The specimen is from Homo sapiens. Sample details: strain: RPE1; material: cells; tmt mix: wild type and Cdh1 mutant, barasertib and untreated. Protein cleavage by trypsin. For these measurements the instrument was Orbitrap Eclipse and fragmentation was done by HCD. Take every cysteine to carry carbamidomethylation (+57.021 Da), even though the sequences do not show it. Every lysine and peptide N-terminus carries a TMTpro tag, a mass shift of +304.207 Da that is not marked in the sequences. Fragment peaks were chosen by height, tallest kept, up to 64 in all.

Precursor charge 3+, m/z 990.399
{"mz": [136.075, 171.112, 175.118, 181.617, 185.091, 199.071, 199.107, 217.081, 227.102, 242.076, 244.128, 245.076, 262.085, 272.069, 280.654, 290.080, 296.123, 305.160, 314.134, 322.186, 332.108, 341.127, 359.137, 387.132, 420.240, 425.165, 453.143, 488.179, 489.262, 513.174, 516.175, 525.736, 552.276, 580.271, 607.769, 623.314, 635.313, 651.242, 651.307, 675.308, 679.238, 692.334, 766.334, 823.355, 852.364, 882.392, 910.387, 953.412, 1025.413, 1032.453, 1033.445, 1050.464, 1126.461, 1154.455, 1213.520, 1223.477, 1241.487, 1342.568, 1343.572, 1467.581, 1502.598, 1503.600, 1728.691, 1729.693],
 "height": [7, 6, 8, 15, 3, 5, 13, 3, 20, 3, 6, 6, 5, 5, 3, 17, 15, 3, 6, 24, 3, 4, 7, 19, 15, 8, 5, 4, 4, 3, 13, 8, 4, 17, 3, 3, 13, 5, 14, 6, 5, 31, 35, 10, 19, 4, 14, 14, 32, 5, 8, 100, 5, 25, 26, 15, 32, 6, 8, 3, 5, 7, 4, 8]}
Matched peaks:
- 136.075: imm. Y
- 171.112: int PT-CO
- 175.118: y1
- 185.091: int SP
- 199.071: int ES-H2O
- 199.107: int PT
- 217.081: int ES
- 227.102: int PE
- 245.076: int DE
- 262.085: int TC
- 272.069: int EC-H2O
- 290.080: int EC
- 296.123: int ESP-H2O
- 305.160: y2-NH3
- 314.134: int ESP
- 322.186: y2
- 332.108: int SDE
- 341.127: int PTC-H2O
- 359.137: int PTC
- 387.132: int PEC
- 420.240: b1
- 453.143: int CEY
- 516.175: int PECE
- 525.736: y9++
- 552.276: a2
- 580.271: b2
- 623.314: a3
- 635.313: y5
- 651.307: b3
- 675.308: y6-NH3
- 679.238: int PECEY
- 692.334: y6
- 766.334: b4
- 823.355: b5
- 852.364: y7
- 882.392: a6
- 910.387: b6
- 953.412: y8
- 1025.413: b7
- 1032.453: y9-H2O
- 1033.445: y9-NH3
- 1050.464: y9
- 1126.461: a8
- 1154.455: b8
- 1213.520: y10
- 1223.477: b9-H2O
- 1241.487: b9
- 1342.568: y11
- 1343.572: y11 iso1
- 1467.581: b11
- 1502.598: y12
- 1503.600: y12 iso1
- 1728.691: y14
- 1729.693: y14 iso1
Possible sequences:
* DCADGSDESPECEYPTCGPSEFR: firm
Modifications: only the fixed ones
Molecular formula: C114[13C]7H178N30[15N]2O49S3
Monoisotopic mass: 2968.1758 Da
Explained intensity: 93%
Bond coverage: 19 of 22
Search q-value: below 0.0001
From protein: Prolow-density lipoprotein receptor-related protein 1 (LRP1, Q07954)
Protein's organism: Homo sapiens
Stretches of unproven order: P10-E11, P19-E21